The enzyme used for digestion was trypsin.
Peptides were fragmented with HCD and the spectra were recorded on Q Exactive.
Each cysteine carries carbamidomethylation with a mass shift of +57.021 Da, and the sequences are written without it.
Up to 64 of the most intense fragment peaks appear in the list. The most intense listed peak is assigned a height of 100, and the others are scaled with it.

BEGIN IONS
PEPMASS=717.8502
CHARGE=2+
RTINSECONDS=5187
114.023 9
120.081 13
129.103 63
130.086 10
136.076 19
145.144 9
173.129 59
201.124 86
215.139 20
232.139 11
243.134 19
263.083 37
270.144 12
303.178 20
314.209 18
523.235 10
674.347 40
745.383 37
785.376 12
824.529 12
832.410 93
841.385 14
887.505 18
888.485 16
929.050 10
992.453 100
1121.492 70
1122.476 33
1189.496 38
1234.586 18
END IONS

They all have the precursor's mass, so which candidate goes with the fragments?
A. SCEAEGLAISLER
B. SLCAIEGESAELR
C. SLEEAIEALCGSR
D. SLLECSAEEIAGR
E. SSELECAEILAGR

Final answer: D, SLLECSAEEIAGR.

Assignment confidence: confident, 99%
Annotated peaks: 992.453: y9; 832.410: y8; 201.124: b2; 1121.492: y10; 173.129: a2; 674.347: y6; 745.383: y7; 303.178: y3; 215.139: internal LE-CO; 243.134: internal LE; 314.209: b3; 1234.586: y11; 232.139: y2